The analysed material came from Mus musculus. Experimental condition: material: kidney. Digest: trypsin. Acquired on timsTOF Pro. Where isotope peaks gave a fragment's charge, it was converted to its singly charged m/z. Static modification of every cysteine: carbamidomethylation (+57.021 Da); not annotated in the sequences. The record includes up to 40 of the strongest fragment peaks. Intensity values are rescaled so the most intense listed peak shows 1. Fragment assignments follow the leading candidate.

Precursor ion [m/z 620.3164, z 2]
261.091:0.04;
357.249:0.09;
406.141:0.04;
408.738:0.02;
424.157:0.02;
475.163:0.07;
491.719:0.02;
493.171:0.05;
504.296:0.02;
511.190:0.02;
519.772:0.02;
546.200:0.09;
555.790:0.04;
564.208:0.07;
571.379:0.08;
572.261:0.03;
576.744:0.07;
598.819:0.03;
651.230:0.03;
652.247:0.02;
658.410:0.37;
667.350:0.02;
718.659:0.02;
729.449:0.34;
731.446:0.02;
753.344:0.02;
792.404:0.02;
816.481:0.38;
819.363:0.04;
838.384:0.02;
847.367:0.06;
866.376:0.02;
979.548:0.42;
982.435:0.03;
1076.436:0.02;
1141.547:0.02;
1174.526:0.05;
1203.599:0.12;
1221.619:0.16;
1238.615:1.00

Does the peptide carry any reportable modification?
Yes (hydroxyisobutyrylation on K7).

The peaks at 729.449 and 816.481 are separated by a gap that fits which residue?
gap=87.032; residue=serine (S); residue mass=87.032

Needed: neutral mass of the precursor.
The m/z less the proton mass (1.00728), all multiplied by 2, is 1238.618 Da.

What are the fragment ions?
{"261.091": "b2", "357.249": "y3", "406.141": "b3-H2O", "408.738": "y7²⁺", "424.157": "b3", "493.171": "b4-H2O", "511.190": "b4", "555.790": "y9²⁺", "564.208": "b5-H2O", "571.379": "y4", "658.410": "y5", "729.449": "y6", "816.481": "y7", "866.376": "b7-NH3", "979.548": "y8"}

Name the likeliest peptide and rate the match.
EMYSASK[hydroxyisobutyryl]PLK (highly likely)

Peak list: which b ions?
b2, b3 and b4.

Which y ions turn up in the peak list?
y3, y4, y5, y6, y7, y8 and y9.